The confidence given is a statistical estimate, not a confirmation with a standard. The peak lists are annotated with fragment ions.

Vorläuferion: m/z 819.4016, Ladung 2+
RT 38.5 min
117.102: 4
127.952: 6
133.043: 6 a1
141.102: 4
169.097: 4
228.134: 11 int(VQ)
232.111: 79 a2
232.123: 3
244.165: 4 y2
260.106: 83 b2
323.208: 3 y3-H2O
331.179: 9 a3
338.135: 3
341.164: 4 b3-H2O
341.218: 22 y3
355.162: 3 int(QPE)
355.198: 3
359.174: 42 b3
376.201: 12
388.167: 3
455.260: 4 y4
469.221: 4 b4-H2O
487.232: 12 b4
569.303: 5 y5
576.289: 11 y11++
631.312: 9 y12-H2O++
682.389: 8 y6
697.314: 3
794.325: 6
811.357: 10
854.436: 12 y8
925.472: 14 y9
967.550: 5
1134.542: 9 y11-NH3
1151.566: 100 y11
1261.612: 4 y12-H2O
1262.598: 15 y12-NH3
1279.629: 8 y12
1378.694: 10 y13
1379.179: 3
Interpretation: C[Carbamidomethyl]VVQPEAGDLNNPPK, probability 0.99
Modified residues: carbamidomethylation on C1; Share of listed intensity explained: 88%; Order not fixed by the main ion series: C1-V2, P5-E6, G8-D9, P14-K15

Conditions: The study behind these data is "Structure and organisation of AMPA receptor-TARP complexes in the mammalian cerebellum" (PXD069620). The sample originates from Sus scrofa domesticus. Sample conditions: material: cerebellar synaptosome AMPA receptor complexes; treatment: GluA4 nanobody (Nb74) pull-down. The proteins had been digested by trypsin. Setup: Q Exactive Plus, HCD.